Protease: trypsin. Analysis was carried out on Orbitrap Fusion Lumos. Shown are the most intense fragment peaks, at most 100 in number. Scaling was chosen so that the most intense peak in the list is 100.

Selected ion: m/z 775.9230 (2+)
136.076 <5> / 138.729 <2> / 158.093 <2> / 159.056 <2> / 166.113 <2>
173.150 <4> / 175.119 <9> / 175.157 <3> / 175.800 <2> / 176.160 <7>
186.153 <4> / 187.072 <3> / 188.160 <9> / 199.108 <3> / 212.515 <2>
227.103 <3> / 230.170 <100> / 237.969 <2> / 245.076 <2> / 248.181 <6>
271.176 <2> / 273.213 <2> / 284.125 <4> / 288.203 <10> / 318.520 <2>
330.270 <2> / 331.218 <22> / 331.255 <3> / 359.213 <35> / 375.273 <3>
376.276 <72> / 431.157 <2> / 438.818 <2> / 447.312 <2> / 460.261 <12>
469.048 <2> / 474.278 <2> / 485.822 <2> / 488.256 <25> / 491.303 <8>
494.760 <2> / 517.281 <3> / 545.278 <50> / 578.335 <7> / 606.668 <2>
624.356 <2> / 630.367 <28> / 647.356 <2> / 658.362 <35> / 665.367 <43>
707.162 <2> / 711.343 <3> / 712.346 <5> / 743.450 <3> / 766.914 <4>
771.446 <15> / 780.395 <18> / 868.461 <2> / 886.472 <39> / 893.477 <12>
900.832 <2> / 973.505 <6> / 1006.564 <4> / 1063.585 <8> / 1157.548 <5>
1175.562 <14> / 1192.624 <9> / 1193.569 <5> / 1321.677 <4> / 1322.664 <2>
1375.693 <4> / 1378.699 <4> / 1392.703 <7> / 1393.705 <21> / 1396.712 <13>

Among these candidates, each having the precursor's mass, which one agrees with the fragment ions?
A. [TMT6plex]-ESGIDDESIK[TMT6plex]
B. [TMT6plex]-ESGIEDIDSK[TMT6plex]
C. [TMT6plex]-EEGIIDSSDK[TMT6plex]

Answer: C
b and y ion matches: 4 for A, 6 for B and 17 for C.

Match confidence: high
Marked peaks: internal-EG 187.072 | tag ion 230.170 | a1 331.218 | b1 359.213 | y1 376.276 | a2 460.261 | y2-NH3 474.278 | b2 488.256 | y2 491.303 | a3 517.281 | b3 545.278 | y3 578.335 | a4 630.367 | y4-H2O 647.356 | b4 658.362 | y4 665.367 | a5 743.450 | precursor-H2O²⁺ 766.914 | b5 771.446 | y5 780.395 | b6-H2O 868.461 | b6 886.472 | y6 893.477 | b7 973.505 | y7 1006.564 | y8 1063.585 | b9-H2O 1157.548 | b9 1175.562 | y9 1192.624